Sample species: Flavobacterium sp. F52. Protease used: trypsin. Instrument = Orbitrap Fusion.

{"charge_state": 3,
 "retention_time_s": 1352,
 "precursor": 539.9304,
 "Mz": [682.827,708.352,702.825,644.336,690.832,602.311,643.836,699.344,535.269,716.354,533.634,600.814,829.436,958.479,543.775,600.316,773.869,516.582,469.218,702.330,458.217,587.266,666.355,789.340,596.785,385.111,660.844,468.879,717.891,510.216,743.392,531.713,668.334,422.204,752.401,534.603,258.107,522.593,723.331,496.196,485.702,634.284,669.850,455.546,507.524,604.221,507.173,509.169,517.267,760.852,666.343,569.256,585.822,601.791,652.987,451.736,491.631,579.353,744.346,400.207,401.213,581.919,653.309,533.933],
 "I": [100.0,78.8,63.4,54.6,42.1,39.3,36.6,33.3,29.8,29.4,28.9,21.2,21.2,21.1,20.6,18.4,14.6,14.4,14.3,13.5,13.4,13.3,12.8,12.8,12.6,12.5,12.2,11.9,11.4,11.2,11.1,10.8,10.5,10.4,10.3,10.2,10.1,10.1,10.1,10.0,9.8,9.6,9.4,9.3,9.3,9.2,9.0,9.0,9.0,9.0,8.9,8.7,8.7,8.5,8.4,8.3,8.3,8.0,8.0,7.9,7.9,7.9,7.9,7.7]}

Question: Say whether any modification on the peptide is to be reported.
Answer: No modifications to list.

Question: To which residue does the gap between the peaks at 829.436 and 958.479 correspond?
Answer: The match is glutamate (E): gap 129.043, residue mass 129.043.

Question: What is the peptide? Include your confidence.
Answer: AMESLQEINPDKDK (almost certain)

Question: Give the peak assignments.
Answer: y9²⁺ at 543.775, y10²⁺ at 600.316, y10²⁺ isotope at 600.814, y5 at 602.311, y11²⁺ at 643.836, y11²⁺ isotope at 644.336, y12²⁺ at 708.352, y6 at 716.354, y13²⁺ at 773.869, b7 at 789.340, y7 at 829.436, y8 at 958.479